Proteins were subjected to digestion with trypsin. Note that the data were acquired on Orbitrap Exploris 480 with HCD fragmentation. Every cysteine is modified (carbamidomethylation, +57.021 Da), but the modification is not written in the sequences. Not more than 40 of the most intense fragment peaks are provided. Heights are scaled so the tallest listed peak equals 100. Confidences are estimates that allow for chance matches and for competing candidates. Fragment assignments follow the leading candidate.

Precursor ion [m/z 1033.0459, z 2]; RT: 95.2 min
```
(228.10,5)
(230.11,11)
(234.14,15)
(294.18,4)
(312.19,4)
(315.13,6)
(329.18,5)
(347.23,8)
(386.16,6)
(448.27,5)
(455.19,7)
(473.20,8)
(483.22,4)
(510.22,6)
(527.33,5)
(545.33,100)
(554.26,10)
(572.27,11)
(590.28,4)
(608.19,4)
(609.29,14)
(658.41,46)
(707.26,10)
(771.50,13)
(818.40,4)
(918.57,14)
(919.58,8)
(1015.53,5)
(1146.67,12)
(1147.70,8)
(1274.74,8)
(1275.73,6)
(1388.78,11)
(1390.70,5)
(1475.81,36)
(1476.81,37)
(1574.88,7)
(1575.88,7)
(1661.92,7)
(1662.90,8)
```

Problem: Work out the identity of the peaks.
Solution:
234.14	y2
347.23	y3
448.27	y4
545.33	y5
658.41	y6
771.50	y7
918.57	y8
1146.67	y10
1274.74	y11
1388.78	y12
1475.81	y13
1574.88	y14
1661.92	y15
590.28	b7
228.10	b3-H2O
386.16	b5-H2O
473.20	b6-H2O
572.27	b7-H2O
294.18	internal LPT-H2O
312.19	internal LPT
1476.81	y13 13C
1575.88	y14 13C

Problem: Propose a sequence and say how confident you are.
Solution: ASSGTSVSNQDLFILPTISK
ID confidence: 99%

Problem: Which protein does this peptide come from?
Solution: Protein BatD (BILFYP9_02969, A0A6N2VXI3, Bacteroides intestinalis), residues 151 to 170; it is shared, with other genes numbering 5.

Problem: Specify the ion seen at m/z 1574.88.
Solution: The ion at m/z 1574.88 is y14, corresponding to the last 14 residues (VSNQDLFILPTISK), charge 1+.

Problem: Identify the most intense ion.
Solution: The signal at m/z 545.33 is annotated y5: the last 5 residues (PTISK), charge 1+.

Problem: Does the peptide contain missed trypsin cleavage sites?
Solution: None were missed.